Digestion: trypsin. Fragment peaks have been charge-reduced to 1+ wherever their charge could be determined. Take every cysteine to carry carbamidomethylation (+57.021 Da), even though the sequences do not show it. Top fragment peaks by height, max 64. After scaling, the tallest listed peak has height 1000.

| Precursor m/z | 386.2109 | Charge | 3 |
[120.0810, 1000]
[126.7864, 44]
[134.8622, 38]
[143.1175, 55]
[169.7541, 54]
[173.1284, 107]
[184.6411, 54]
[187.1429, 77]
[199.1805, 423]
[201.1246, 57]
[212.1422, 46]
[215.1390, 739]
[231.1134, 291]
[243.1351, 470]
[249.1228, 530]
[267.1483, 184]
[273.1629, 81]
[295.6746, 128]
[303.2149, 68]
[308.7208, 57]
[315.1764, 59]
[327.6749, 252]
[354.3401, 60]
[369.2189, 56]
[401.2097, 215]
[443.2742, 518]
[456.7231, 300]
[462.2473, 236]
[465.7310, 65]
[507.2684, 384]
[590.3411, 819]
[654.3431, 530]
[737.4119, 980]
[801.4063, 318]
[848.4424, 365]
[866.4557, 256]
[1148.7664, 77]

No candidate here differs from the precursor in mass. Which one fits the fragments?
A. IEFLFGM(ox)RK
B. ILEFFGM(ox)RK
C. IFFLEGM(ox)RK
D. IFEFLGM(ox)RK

Result: B, ILEFFGM(ox)RK. The matched b and y ions number 5 for A, 7 for B, 2 for C and 2 for D.

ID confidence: 99%
Annotation: 303.2149 (y2) | 507.2684 (y4) | 654.3431 (y5) | 327.6749 (y5^2) | 801.4063 (y6) | 401.2097 (y6^2) | 465.7310 (y7^2) | 443.2742 (y4-CH4SO) | 590.3411 (y5-CH4SO) | 295.6746 (y5-CH4SO^2) | 737.4119 (y6-CH4SO) | 866.4557 (y7-CH4SO) | 456.7231 (y7-H2O^2) | 199.1805 (a2) | 120.0810 (F immonium)